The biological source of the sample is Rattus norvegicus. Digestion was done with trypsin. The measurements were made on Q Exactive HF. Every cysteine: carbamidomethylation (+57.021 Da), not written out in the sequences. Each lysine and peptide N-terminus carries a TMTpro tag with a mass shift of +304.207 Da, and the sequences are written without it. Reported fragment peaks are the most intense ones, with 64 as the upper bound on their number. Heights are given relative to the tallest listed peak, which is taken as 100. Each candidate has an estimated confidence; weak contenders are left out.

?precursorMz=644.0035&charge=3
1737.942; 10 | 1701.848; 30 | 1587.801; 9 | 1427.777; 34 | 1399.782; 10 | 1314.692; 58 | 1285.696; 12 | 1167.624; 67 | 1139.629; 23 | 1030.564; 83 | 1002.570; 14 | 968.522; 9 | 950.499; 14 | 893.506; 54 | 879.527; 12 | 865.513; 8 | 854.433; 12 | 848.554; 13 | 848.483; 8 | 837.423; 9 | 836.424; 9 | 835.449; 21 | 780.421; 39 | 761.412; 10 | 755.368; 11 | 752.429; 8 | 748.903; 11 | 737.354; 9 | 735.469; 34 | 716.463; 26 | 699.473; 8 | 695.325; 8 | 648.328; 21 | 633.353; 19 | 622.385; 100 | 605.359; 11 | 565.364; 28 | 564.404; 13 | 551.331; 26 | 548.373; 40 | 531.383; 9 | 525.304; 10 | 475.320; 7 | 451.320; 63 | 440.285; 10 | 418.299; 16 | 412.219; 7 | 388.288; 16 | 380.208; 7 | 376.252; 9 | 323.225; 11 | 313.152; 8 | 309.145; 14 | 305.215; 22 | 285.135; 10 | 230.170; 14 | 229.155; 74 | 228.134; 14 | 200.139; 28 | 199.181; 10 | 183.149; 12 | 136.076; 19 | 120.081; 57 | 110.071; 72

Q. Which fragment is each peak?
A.
ion	m/z
y2	229.16
b1	376.25
b3	633.35
b4	780.42
b5	893.51
b6	1030.56
b7	1167.62
b8	1314.69
b9	1427.78
b10	1587.80
b11	1701.85
a3	605.36
a4	752.43
a5	865.51
a6	1002.57
a7	1139.63
a9	1399.78
int. HF	285.14
Imm-H	110.07
Imm-F	120.08
tag ion	305.22

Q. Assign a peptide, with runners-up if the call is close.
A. AQEFIHHFLCNPL 99%